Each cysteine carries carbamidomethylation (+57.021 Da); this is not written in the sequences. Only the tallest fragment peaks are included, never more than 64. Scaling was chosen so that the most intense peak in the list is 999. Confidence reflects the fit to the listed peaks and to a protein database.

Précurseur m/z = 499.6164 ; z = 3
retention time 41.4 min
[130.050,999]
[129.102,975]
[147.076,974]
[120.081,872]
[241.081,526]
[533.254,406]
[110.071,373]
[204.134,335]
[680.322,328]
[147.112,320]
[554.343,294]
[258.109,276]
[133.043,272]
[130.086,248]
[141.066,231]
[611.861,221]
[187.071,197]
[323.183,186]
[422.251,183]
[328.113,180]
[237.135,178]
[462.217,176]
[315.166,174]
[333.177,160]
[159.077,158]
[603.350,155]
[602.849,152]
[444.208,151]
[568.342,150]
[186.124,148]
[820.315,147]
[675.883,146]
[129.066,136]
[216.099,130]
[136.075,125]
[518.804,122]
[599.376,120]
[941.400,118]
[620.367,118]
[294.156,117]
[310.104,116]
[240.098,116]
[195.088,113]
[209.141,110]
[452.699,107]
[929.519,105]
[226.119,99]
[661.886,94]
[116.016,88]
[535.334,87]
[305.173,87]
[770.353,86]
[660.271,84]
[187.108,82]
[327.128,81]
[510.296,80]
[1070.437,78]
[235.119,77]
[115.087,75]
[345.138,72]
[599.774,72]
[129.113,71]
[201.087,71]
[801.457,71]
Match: KGHVLFRPTVSQQ
ID confidence: secure
PTMs: none; Formula: C67H109N21O18; Calculated monoisotopic mass: 1495.8259 Da; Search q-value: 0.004; Source protein: Inter-alpha-trypsin inhibitor heavy chain H1 (ITIH1, P19827); Position in protein: 229-241; Taxon: Homo sapiens; Specificity: one end was not made by the enzyme; Stretches of unproven order: K1-G2, F6-T9
Identified fragments: 110.071 is imm(H) | 120.081 is imm(F) | 129.066 is y1-H2O | 129.113 is imm(R) | 130.050 is y1-NH3 | 147.076 is y1 | 186.124 is b2 | 187.108 is int(VS) | 195.088 is int(GH) | 209.141 is int(HV-CO) | 216.099 is int(SQ) | 237.135 is int(HV) | 258.109 is y2-NH3 | 294.156 is int(GHV) | 305.173 is b3-H2O | 315.166 is int(VSQ) | 323.183 is b3 | 345.138 is y3-NH3 | 422.251 is b4 | 444.208 is y4-NH3 | 510.296 is b9-NH3++ | 518.804 is b9++ | 535.334 is b5 | 568.342 is b10++ | 602.849 is b11-H2O++ | 603.350 is b11-NH3++ | 611.861 is b11++ | 675.883 is b12++

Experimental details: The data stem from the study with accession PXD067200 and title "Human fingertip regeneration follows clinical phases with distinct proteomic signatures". The sample was prepared from Homo sapiens. Experimental condition: material: wound fluid; clinical group: fingertip amputation wound; treatment: silicone finger cap. Digest: trypsin. Spectra from Q Exactive HF.